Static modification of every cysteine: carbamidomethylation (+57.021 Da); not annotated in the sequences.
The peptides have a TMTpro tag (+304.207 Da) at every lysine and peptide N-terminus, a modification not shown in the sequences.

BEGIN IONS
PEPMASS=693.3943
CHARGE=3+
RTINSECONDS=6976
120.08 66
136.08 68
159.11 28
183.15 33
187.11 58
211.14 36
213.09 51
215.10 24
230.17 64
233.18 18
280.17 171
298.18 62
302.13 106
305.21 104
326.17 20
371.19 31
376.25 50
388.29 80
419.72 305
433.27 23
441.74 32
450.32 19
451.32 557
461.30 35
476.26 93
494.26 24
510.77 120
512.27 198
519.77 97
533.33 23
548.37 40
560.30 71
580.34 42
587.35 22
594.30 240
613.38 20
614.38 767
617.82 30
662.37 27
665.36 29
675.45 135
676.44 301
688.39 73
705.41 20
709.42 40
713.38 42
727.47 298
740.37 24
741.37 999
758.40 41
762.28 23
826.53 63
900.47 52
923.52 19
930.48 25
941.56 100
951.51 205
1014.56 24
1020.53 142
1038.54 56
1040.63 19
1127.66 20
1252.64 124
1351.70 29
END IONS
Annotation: y1 = 451.32, y2 = 614.38, y3 = 727.47, y4 = 826.53, y5 = 941.56, y6 = 1040.63, y7 = 1127.66, b3 = 594.30, b4 = 741.37, b6 = 951.51, b7 = 1038.54, b9 = 1252.64, b10 = 1351.70, b7-18 = 1020.53, a4 = 713.38, a6 = 923.52, internal SV-28 = 159.11, internal PL-28 = 183.15, internal SV = 187.11, internal PL = 211.14, internal VD = 215.10, internal PLS-18 = 280.17, internal PLS = 298.18, internal SVD = 302.13, internal PLSVD = 512.27, imm(F) = 120.08, imm(Y) = 136.08, intact tag = 305.21
Proposed peptide: SSDFPLSVDVIYK 99%
PTMs: only the fixed ones
Matched intensity: 69%
Backbone bonds with an ion: 9 of 12
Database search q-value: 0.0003
Protein's organism: Homo sapiens
Neutral mass: 2077.161 Da
Order taken from the database: S1-D3, P5-L6

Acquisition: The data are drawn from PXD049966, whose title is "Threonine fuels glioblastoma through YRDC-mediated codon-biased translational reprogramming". The specimen is from Homo sapiens. The study asks how threonine and the tRNA t6A-modifying enzyme YRDC support elevated translation in glioblastoma stem cells. Proteomes of patient-derived glioblastoma stem cells grown in control or threonine-altered medium were compared using multiplexed TMTpro labelling. Proteins were subjected to digestion with trypsin. Instrument: Orbitrap Fusion Lumos, HCD.